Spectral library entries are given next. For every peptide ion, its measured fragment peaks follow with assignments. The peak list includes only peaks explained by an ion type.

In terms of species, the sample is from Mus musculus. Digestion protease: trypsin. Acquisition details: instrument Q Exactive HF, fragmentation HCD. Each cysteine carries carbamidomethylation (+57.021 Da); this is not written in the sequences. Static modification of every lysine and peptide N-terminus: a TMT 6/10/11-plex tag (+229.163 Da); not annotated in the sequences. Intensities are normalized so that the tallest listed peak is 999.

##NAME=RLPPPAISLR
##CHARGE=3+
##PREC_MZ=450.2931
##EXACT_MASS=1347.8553
Peak,mass/charge,Abundance,ion
1,141.103,107,PA-CO internal
2,157.109,41,y1-H2O
3,158.093,204,y1-NH3
4,167.118,37,PP-CO internal
5,169.097,206,PA internal
6,173.129,171,IS-CO internal
7,175.119,739,y1
8,193.639,217,b1++
9,195.113,30,PP internal
10,201.124,98,IS internal
11,230.171,246,whole tag
12,266.150,39,PPA internal
13,271.177,90,y2-NH3
14,282.182,87,PAI internal
15,288.203,76,y2
16,298.708,155,b3++
17,347.234,216,b4++
18,358.209,112,y3-NH3
19,363.203,39,PPPA internal
20,369.213,109,PAIS internal
21,375.235,190,y3
22,386.271,289,b1
23,395.760,74,b5++
24,431.280,106,b6++
25,471.293,31,y4-NH3
26,482.329,999,b2-NH3
27,488.320,231,y4
28,559.357,354,y5
29,638.398,41,y6-H2O
30,639.382,69,y6-NH3
31,656.410,891,y6
32,736.435,75,y7-NH3
33,753.462,249,y7
34,833.557,76,a6
35,850.516,194,y8
36,861.552,99,b6
$$$$
Est. probability: 0.99

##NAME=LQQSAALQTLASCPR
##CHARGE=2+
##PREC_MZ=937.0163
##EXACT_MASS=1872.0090
Peak,mass/charge,Abundance,ion
1,158.093,48,y1-NH3
2,175.119,41,y1
3,212.103,52,QT-H2O internal
4,215.139,29,TL internal
5,230.114,32,QT internal
6,230.170,999,whole tag
7,242.150,33,LQ internal
8,255.145,360,y2-NH3
9,272.172,192,y2
10,315.259,258,a1
11,343.254,393,b1
12,415.176,85,y3-NH3
13,432.202,33,y3
14,443.318,97,a2
15,471.314,204,b2
16,571.376,96,a3
17,590.270,50,y5
18,599.372,140,b3
19,658.409,37,a4
20,686.403,139,b4
21,757.440,121,b5
22,828.478,233,b6
23,932.461,46,y8
24,933.464,46,y8 M+1
25,941.560,52,b7
26,1069.622,34,b8
27,1070.619,39,b8 M+1
28,1116.578,32,y10
29,1187.620,28,y11
30,1274.651,40,y12
31,1402.708,33,y13
$$$$
Est. probability: 0.99

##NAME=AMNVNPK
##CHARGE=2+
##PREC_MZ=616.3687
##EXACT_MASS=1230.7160
Peak,mass/charge,Abundance,ion
1,230.171,999,whole tag
2,273.212,201,a1
3,301.207,398,b1
4,376.275,231,y1
5,404.253,77,a2
6,432.248,252,b2
7,473.329,771,y2
8,518.297,98,a3
9,546.291,553,b3
10,587.372,128,y3
11,645.360,216,b4
12,731.408,69,a5
13,759.403,289,b5
$$$$
Est. probability: 0.99

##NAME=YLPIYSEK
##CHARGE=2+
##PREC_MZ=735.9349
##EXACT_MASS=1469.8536
Peak,mass/charge,Abundance,ion
1,136.076,32,Imm-Y
2,183.149,122,LP-CO internal
3,211.144,100,LP internal
4,230.170,999,whole tag
5,251.103,10,YS internal
6,324.228,17,LPI internal
7,365.238,365,a1
8,374.207,36,PIY internal
9,376.275,199,y1
10,393.233,785,b1
11,461.239,16,PIYS internal
12,478.322,124,a2
13,505.318,76,y2
14,506.317,306,b2
15,592.350,161,y3
16,603.370,39,b3
17,688.460,33,a4
18,716.454,49,b4
19,755.413,189,y4
20,851.521,15,a5
21,868.497,42,y5
22,879.516,20,b5
23,947.536,11,y6-H2O
24,948.541,12,b6-H2O
25,965.550,245,y6
26,1078.634,38,y7
$$$$
Est. probability: 0.99

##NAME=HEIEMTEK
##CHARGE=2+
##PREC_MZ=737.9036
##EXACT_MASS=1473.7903
Peak,mass/charge,Abundance,ion
1,230.170,999,whole tag
2,339.233,133,a1
3,367.228,249,b1
4,372.177,15,EIE internal
5,376.275,193,y1
6,468.276,71,a2
7,496.271,329,b2
8,505.317,68,y2
9,581.361,45,a3
10,606.366,130,y3
11,609.356,137,b3
12,866.447,75,y5
13,869.438,84,b5
14,952.472,13,b6-H2O
15,979.531,65,y6
16,1108.573,58,y7
$$$$
Est. probability: 0.99